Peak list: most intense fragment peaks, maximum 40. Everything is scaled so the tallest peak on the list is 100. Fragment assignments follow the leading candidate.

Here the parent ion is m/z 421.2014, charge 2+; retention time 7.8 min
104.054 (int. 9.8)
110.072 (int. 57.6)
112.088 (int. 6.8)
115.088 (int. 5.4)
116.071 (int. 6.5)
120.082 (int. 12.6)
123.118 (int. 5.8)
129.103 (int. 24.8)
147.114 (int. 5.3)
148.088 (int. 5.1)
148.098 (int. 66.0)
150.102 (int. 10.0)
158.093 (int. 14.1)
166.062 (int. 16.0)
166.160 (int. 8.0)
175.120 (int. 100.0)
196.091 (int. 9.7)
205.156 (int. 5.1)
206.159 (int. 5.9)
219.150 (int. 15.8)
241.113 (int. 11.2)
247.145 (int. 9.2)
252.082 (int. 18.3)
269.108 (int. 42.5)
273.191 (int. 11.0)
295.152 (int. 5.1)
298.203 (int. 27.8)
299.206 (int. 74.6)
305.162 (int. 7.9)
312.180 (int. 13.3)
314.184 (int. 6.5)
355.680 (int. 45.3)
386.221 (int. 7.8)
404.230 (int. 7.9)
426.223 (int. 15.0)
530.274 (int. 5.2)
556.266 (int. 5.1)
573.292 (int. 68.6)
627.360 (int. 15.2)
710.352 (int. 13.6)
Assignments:
mz,ion
104.054,imm M
110.072,imm H
112.088,imm R-17
120.082,imm F
158.093,y1-17
175.120,y1
241.113,a2
269.108,b2
295.152,y2-17
312.180,y2
355.680,y5^2+
426.223,y3
556.266,y4-17
573.292,y4
710.352,y5
Interpretation: MHFNHR
Estimated probability: 0.99
PTMs: none; Formula: C36H52N14O8S; Monoisotopic mass: 840.3813 Da; Explained intensity: 52%; Stretches of unproven order: none

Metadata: Species sampled: Homo sapiens. Recorded for this sample: method: Q Exactive, LC-MS/MS. The proteins underwent trypsin digestion. Acquired with HCD fragmentation.